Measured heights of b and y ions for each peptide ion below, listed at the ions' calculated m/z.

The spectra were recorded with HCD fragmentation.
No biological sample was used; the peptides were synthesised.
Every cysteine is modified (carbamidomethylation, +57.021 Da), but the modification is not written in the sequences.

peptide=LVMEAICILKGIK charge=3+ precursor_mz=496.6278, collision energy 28
'147.113': 9 [y1]
'213.160': 26 [b2]
'317.218': 6 [y3]
'416.260': 2 [y7²⁺]
'445.313': 4 [y4]
'472.802': 4 [y8²⁺]
'508.320': 12 [y9²⁺]
'558.397': 5 [y5]
'572.842': 15 [y10²⁺]
'638.362': 100 [y11²⁺]
'671.481': 5 [y6]
'687.896': 15 [y12²⁺]
'831.512': 16 [y7]
'944.596': 6 [y8]
'1015.633': 13 [y9]
'1144.676': 1 [y10]

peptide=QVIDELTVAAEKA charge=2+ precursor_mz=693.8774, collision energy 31
'218.150': 51 [y2]
'228.134': 82 [b2]
'341.218': 11 [b3]
'347.193': 18 [y3]
'418.230': 41 [y4]
'489.267': 63 [y5]
'585.288': 6 [b5]
'588.335': 32 [y6]
'649.354': 6 [b12²⁺]
'689.383': 70 [y7]
'802.467': 39 [y8]
'931.509': 32 [y9]
'1046.536': 92 [y10]
'1159.620': 100 [y11]
'1258.689': 6 [y12]

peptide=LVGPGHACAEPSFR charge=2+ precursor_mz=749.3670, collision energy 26
'175.119': 4 [y1]
'213.160': 3 [b2]
'506.272': 18 [y4]
'537.743': 6 [y9²⁺]
'561.314': 9 [b6]
'614.780': 30 [y11²⁺]
'632.352': 6 [b7]
'635.315': 3 [y5]
'643.291': 100 [y12²⁺]
'692.825': 12 [y13²⁺]
'706.352': 6 [y6]
'863.419': 1 [b9]
'866.383': 11 [y7]
'937.420': 15 [y8]
'992.462': 13 [b10]
'1074.479': 3 [y9]
'1131.500': 1 [y10]
'1228.553': 2 [y11]
'1285.574': 5 [y12]

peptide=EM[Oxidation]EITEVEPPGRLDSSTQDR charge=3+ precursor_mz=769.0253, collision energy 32
'175.119': 15 [y1]
'277.085': 13 [b2]
'406.128': 11 [b3]
'519.212': 1 [b4]
'616.305': 6 [y11²⁺]
'664.831': 95 [y12²⁺]
'693.316': 12 [y6]
'729.353': 27 [y13²⁺]
'778.887': 32 [y14²⁺]
'808.343': 1 [y7]
'843.408': 32 [y15²⁺]
'893.932': 100 [y16²⁺]
'950.474': 20 [y17²⁺]
'1014.995': 29 [y18²⁺]

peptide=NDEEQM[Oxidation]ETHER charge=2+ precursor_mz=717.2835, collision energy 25
'175.119': 24 [y1]
'230.077': 32 [b2]
'304.162': 31 [y2]
'359.120': 22 [b3]
'441.220': 27 [y3]
'488.162': 23 [b4]
'538.227': 11 [y8²⁺]
'542.268': 31 [y4]
'602.749': 100 [y9²⁺]
'660.262': 36 [y10²⁺]
'671.311': 20 [y5]
'818.346': 33 [y6]
'946.405': 36 [y7]
'1075.447': 30 [y8]
'1259.448': 28 [b10]

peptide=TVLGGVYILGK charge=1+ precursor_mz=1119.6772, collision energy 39
'147.113': 21 [y1]
'201.123': 76 [b2]
'204.134': 87 [y2]
'314.207': 21 [b3]
'317.218': 100 [y3]
'371.229': 8 [b4]
'428.250': 51 [b5]
'430.302': 34 [y4]
'527.319': 43 [b6]
'593.366': 30 [y5]
'690.382': 16 [b7]
'806.477': 7 [y8]

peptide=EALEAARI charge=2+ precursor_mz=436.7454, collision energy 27
'132.102': 6 [y1]
'201.087': 23 [b2]
'288.203': 8 [y2]
'314.171': 7 [b3]
'336.706': 9 [y6²⁺]
'359.240': 26 [y3]
'430.277': 94 [y4]
'559.320': 100 [y5]
'672.404': 44 [y6]
'743.441': 8 [y7]

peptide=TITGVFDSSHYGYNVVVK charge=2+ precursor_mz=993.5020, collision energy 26
'147.113': 19 [y1]
'215.139': 26 [b2]
'246.181': 40 [y2]
'316.187': 9 [b3]
'345.250': 25 [y3]
'373.208': 19 [b4]
'472.277': 15 [b5]
'558.361': 9 [y5]
'619.345': 3 [b6]
'684.333': 6 [y12²⁺]
'714.825': 8 [b13²⁺]
'721.424': 13 [y6]
'734.372': 5 [b7]
'757.867': 31 [y13²⁺]
'771.847': 22 [b14²⁺]
'778.446': 25 [y7]
'807.402': 16 [y14²⁺]
'821.381': 40 [b15²⁺]
'835.912': 28 [y15²⁺]
'870.915': 10 [b16²⁺]
'886.436': 100 [y16²⁺]
'920.449': 6 [b17²⁺]
'941.509': 29 [y8]
'942.978': 4 [y17²⁺]
'1045.495': 13 [b10]
'1078.568': 21 [y9]
'1165.600': 14 [y10]
'1208.558': 15 [b11]
'1252.632': 25 [y11]
'1265.580': 15 [b12]
'1367.659': 30 [y12]
'1428.643': 9 [b13]
'1514.727': 58 [y13]
'1542.686': 6 [b14]
'1641.754': 19 [b15]
'1670.817': 9 [y15]
'1740.823': 20 [b16]
'1771.865': 11 [y16]
'1839.891': 5 [b17]

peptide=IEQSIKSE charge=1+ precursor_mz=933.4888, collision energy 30
'235.092': 4 [y2]
'243.134': 21 [b2]
'363.187': 100 [y3]
'371.193': 39 [b3]
'458.225': 67 [b4]
'476.271': 20 [y4]
'563.304': 19 [y5]
'571.309': 22 [b5]
'691.362': 21 [y6]
'699.404': 6 [b6]
'786.436': 33 [b7]
'820.405': 7 [y7]

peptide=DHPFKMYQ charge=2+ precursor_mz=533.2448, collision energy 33
'147.076': 45 [y1]
'253.093': 100 [b2]
'310.140': 7 [y2]
'350.146': 2 [b3]
'407.202': 5 [y6²⁺]
'441.180': 1 [y3]
'475.731': 3 [y7²⁺]
'497.214': 1 [b4]
'569.275': 8 [y4]
'625.309': 1 [b5]
'716.344': 3 [y5]
'756.350': 2 [b6]
'813.396': 26 [y6]

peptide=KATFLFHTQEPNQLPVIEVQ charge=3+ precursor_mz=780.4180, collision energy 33
'147.076': 100 [y1]
'200.139': 2 [b2]
'246.145': 40 [y2]
'301.187': 1 [b3]
'375.187': 3 [y3]
'488.271': 2 [y4]
'537.790': 2 [b9²⁺]
'561.340': 4 [b5]
'602.311': 10 [b10²⁺]
'650.838': 4 [b11²⁺]
'684.393': 4 [y6]
'707.859': 15 [b12²⁺]
'771.889': 62 [b13²⁺]
'828.431': 60 [b14²⁺]
'845.467': 5 [b7]
'876.957': 7 [b15²⁺]
'926.491': 14 [b16²⁺]
'946.515': 2 [b8]
'983.033': 4 [b17²⁺]
'1047.555': 3 [b18²⁺]
'1074.573': 3 [b9]
'1203.616': 10 [b10]
'1300.668': 1 [b11]

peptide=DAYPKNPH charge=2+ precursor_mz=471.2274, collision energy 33
'156.077': 39 [y1]
'187.071': 18 [b2]
'253.130': 54 [y2]
'296.664': 57 [y5²⁺]
'350.135': 5 [b3]
'367.172': 17 [y3]
'378.195': 20 [y6²⁺]
'495.267': 14 [y4]
'592.320': 100 [y5]
'689.325': 10 [b6]
'755.383': 6 [y6]